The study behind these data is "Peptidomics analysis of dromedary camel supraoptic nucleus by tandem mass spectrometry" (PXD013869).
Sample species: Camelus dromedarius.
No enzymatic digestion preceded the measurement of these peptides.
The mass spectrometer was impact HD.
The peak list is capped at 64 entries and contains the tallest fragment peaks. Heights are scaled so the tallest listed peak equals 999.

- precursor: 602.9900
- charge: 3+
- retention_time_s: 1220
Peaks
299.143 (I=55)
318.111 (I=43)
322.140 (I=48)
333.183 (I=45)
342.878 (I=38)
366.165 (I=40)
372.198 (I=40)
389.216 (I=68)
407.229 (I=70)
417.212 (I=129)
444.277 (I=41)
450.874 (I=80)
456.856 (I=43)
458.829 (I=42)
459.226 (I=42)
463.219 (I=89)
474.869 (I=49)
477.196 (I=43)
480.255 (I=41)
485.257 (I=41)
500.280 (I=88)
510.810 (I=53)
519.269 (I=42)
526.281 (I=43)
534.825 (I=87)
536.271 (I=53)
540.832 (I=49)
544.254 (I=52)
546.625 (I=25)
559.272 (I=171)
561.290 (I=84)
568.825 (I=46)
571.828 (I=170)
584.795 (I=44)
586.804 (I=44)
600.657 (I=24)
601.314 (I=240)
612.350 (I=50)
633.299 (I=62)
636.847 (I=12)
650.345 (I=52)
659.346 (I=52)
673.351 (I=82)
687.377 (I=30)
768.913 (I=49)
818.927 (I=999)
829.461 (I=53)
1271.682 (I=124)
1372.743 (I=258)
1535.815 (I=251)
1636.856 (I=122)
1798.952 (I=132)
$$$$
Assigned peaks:
y14++ 818.927
y12 1372.743
y13 1535.815
y10++ 571.828
b4-H2O 417.212
y11 1271.682
y14 1636.856
b5 536.271
b15++ 829.461
y6 650.345
y3 322.140
int. TYT 366.165
Best candidate: AVTYTEHAKRKTVTAM (99%)
Molecular formula: C78H131N23O24S
Monoisotopic mass: 1805.9458 Da
Error: +1.3 ppm
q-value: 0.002
Neutral mass: 1805.948 Da
Order taken from the database: A1-V2, H7-R10, K11-V13, T14-A15